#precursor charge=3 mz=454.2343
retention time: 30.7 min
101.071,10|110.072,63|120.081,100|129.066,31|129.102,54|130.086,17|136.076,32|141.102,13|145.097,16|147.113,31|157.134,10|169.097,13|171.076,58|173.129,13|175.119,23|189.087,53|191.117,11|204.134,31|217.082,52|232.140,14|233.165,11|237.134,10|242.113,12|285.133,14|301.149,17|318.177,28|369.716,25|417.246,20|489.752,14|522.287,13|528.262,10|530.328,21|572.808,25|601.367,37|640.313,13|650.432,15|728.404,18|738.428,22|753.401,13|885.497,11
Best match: TDTGTFHALVNGK (almost certain, 99%)
Calculated mass: 1359.6783 Da
Protein: Serpin (Serine proteinase inhibitor) superfamily protein (TGGT1_246130, S7V152)
Location: 202-214
Taxon: Toxoplasma gondii
Order taken from the database: T1-D2, G4-T5
Assignments: imm. H = 110.072 | imm. F = 120.081 | y(1)-H2O = 129.102 | y(1)-NH3 = 130.086 | y(1) = 147.113 | a(2) = 189.087 | y(2) = 204.134 | b(2) = 217.082 | internal-FH = 285.133 | y(3)-NH3 = 301.149 | y(3) = 318.177 | y(7)++ = 369.716 | y(4) = 417.246 | y(10)++ = 522.287 | y(5) = 530.328 | y(11)++ = 572.808 | y(6) = 601.367 | y(7) = 738.428 | y(8) = 885.497

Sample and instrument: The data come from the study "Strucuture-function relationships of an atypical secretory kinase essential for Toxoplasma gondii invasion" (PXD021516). Sample organism: Toxoplasma gondii GT1. Proteins were digested with trypsin. These spectra were measured on Q Exactive Plus.